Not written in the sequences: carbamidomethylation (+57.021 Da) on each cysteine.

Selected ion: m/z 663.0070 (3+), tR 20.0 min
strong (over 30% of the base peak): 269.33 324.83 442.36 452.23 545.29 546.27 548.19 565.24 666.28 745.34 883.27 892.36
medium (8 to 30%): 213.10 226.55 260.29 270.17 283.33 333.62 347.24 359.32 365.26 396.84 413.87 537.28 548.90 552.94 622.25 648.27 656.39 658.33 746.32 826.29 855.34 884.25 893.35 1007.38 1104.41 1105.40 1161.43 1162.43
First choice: RAHSITCGPDFSLPTSIK - 99%
Formula: C86H139N25O27S | Theoretical neutral mass: 1985.9993 Da | Precursor mass error: -0.1 ppm | Bond coverage: 13 of 17 | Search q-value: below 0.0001 | Protein match: Protein asunder (Asun, Q9VEX5) | Protein positions: 299-316 | Organism: Drosophila melanogaster | Observed mass: 1985.999 Da
Labelled peaks:
226.55  b4²⁺
260.29  y2
283.33  b5²⁺
333.62  b6²⁺
347.24  y3
365.26  b3
413.87  b7²⁺
442.36  b8²⁺
452.23  b4
537.28  a5
545.29  y5
546.27  y5 13C
548.19  b10²⁺
552.94  y10²⁺
565.24  b5
622.25  b11²⁺
648.27  b6-H2O
656.39  b12-H2O²⁺
658.33  y6
666.28  b6
745.34  y7
746.32  y7 13C
826.29  b7
855.34  b16-H2O²⁺ or a8
883.27  b8
884.25  b8 13C
892.36  y8
893.35  y8 13C
1007.38  y9
1104.41  y10
1105.40  y10 13C
1161.43  y11
1162.43  y11 13C

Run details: Organisms in this study: Drosophila melanogaster and Homo sapiens. Experimental condition: strain: S2. Peptides were produced with trypsin as the protease. Instrument = Orbitrap Fusion. The fragment scans are low resolution (about ±0.5 m/z).